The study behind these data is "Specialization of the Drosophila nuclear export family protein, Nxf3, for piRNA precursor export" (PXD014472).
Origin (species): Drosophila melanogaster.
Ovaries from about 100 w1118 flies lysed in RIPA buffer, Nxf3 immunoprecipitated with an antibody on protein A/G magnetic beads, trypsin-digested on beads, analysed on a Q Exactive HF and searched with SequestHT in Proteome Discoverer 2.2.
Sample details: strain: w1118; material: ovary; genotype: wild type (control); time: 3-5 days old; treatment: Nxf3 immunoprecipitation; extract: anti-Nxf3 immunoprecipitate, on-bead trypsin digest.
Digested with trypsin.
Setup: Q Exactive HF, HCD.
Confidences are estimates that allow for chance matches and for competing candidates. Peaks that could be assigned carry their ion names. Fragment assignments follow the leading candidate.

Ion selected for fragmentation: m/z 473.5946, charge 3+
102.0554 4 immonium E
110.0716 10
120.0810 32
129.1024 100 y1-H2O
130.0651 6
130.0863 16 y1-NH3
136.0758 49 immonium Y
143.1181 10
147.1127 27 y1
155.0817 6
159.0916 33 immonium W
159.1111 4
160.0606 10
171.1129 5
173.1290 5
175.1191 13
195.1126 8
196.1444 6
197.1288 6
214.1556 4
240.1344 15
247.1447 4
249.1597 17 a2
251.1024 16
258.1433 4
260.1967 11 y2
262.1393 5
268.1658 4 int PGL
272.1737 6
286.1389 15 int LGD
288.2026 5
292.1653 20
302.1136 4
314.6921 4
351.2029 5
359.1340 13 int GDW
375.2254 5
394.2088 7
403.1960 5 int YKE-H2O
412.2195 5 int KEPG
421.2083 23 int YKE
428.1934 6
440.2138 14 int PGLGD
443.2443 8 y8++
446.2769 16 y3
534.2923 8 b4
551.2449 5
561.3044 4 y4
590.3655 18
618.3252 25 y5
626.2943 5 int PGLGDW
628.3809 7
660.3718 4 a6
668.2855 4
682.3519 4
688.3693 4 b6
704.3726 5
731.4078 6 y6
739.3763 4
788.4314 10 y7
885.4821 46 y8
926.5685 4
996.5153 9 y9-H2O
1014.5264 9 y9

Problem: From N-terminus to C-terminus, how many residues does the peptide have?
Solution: Number of residues: 12.

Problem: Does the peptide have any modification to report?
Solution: Modifications to report: none.

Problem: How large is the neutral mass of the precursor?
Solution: First m/z − 1.00728, then × 3: 1417.762 Da.

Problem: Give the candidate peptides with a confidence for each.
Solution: IYKEPGLGDWLK
How sure: almost certain, 99%

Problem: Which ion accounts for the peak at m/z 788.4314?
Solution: The identity of the m/z 788.4314 peak is y7: the last 7 residues (GLGDWLK), charge 1+.

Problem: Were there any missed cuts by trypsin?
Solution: 1 missed, following K3.

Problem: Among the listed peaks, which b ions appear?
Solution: b4 and b6.

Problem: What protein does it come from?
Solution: Pyruvate kinase (Pyk, O62619), residues 475 to 486.